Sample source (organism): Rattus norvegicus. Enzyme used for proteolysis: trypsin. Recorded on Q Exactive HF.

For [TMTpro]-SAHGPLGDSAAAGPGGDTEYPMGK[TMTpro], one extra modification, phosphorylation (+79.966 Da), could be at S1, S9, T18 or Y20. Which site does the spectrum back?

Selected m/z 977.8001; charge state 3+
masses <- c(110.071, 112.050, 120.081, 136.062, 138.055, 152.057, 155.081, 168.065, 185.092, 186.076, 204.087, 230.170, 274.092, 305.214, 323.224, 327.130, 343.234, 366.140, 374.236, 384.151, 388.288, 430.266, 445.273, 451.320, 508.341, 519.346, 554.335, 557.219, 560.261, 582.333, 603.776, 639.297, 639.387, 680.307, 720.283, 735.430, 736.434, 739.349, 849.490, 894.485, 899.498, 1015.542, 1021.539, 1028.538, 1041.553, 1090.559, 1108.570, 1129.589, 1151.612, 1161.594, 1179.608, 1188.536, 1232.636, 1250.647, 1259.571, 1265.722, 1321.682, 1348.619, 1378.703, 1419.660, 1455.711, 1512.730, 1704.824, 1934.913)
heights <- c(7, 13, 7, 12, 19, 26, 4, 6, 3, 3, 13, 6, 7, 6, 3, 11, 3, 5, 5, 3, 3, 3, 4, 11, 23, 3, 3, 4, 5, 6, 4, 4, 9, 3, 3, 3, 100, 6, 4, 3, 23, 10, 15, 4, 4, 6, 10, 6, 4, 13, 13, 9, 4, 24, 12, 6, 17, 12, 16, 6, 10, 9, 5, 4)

ion(s): b8(2+) at 560.261 and b3 at 680.307 | fits: S1 | does not fit: S9. Placement on S1 fits b11 at 1348.619, y11 at 1455.711 and y12 at 1512.730; placement on T18 does not. A modification at S1 accounts for y5 at 899.498, b11 at 1348.619 and y11 at 1455.711, whereas one at Y20 does not. S1 carries the modification: [TMTpro]-S[Phospho]AHGPLGDSAAAGPGGDTEYPMGK[TMTpro].

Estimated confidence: firm
Peaks accounted for:
imm. H: 110.071
internal-GP: 155.081
intact tag: 305.214
internal-PGGD: 327.130
b2-98: 445.273
y1: 451.320
y2: 508.341
internal-PGGDTE: 557.219
b8(2+): 560.261
b3-98: 582.333
b9(2+): 603.776
b10(2+): 639.297
y3: 639.387
b3: 680.307
y4: 736.434
b6-98: 849.490
y5: 899.498
b8-98: 1021.539
y6: 1028.538
b9-98: 1108.570
y7: 1129.589
b10-98: 1179.608
b9-18: 1188.536
b11-98: 1250.647
b10-18: 1259.571
b12-98: 1321.682
b11: 1348.619
b13-98: 1378.703
b12: 1419.660
y11: 1455.711
y12: 1512.730
b17-98: 1704.824
b19-98: 1934.913